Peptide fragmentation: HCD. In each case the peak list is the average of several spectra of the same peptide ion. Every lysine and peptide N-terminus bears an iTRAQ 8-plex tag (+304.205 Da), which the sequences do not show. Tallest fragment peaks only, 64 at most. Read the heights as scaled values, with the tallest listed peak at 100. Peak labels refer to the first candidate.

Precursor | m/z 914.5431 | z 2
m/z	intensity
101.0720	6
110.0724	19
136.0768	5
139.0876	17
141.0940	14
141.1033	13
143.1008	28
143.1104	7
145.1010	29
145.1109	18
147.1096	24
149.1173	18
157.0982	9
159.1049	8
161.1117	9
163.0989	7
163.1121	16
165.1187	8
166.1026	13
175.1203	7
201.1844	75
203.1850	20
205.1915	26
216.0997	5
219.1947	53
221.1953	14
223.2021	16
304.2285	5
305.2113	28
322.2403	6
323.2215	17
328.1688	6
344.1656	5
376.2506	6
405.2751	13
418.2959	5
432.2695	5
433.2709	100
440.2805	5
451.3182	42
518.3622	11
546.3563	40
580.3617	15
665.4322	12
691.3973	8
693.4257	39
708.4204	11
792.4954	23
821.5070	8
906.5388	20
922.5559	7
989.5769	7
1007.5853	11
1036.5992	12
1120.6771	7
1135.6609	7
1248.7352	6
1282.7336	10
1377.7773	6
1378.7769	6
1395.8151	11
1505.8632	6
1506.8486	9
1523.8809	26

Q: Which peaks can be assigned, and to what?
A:
m/z 451.3182: y1 +K
m/z 580.3617: y2 +E
m/z 708.4204: y3 +Q
m/z 821.5070: y4 +L
m/z 922.5559: y5 +T
m/z 1036.5992: y6 +N
m/z 1135.6609: y7 +V
m/z 1282.7336: y8 +F
m/z 1395.8151: y9 +L
m/z 433.2709: b1 +Q
m/z 546.3563: b2 +L
m/z 693.4257: b3 +F
m/z 792.4954: b4 +V
m/z 906.5388: b5 +N
m/z 1007.5853: b6 +T
m/z 1120.6771: b7 +L
m/z 1248.7352: b8 +Q
m/z 1377.7773: b9 +E
m/z 691.3973: y3-NH3
m/z 1378.7769: y9-NH3
m/z 989.5769: b6-H2O
m/z 405.2751: a1
m/z 518.3622: a2
m/z 665.4322: a3
m/z 216.0997: NT internal
m/z 101.0720: immonium Q
m/z 305.2113: whole tag

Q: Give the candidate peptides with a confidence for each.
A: QLFVNTLQEK (confidence 0.99)

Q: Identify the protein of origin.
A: Aspartate aminotransferase (aspC, P00509), residues 323 to 332.

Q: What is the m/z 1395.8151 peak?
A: m/z 1395.8151 is y9: the last 9 residues (LFVNTLQEK), charge 1+.

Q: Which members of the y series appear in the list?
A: y1, y2, y3, y4, y5, y6, y7, y8 and y9.